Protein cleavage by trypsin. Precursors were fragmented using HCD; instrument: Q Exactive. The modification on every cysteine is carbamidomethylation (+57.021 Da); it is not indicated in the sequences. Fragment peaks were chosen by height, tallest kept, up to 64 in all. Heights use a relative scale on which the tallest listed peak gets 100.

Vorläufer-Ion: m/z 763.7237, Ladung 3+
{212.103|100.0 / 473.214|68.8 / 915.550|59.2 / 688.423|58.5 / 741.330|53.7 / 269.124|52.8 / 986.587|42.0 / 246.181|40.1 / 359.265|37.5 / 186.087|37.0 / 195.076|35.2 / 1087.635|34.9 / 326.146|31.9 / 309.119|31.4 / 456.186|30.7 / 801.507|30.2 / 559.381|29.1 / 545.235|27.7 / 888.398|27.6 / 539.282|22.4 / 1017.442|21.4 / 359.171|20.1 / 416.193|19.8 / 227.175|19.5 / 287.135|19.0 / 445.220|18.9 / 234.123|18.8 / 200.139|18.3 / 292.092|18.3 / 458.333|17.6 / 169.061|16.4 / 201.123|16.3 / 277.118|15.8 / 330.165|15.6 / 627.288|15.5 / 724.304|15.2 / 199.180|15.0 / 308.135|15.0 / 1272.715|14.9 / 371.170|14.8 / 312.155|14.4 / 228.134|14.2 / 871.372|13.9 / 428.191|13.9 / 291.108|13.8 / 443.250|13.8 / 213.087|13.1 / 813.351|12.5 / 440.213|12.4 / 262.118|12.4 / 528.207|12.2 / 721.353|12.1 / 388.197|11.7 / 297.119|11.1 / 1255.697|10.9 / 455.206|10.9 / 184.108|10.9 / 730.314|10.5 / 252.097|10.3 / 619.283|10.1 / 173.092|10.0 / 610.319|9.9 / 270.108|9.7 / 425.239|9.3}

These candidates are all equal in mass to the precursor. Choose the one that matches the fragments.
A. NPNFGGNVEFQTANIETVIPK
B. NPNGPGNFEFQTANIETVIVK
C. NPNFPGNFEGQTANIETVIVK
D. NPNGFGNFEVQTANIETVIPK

Option C, NPNFPGNFEGQTANIETVIVK.

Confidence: firm
Interpreted peaks:
- internal TA, 173.09
- a2, 184.11
- internal GQ, 186.09
- b2-NH3, 195.08
- internal NI-CO, 200.14
- internal TV, 201.12
- b2, 212.10
- internal NI, 228.13
- internal NF-CO, 234.12
- y2, 246.18
- internal NF, 262.12
- internal PGN, 269.12
- internal FE, 277.12
- internal GQT, 287.14
- b3-H2O, 308.14
- b3-NH3, 309.12
- internal ETV-H2O, 312.16
- b3, 326.15
- internal ETV, 330.17
- internal PNF, 359.17
- y3, 359.27
- internal NFPG, 416.19
- internal IETV, 443.25
- a4, 445.22
- b4-H2O, 455.21
- b4-NH3, 456.19
- y4, 458.33
- b4, 473.21
- internal PGNFE, 545.24
- y5, 559.38
- b6, 627.29
- y6, 688.42
- b7-NH3, 724.30
- b7, 741.33
- y7, 801.51
- b8-NH3, 871.37
- b8, 888.40
- y8, 915.55
- y9, 986.59
- b9, 1017.44
- y10, 1087.64
- y12-NH3, 1255.70
- y12, 1272.72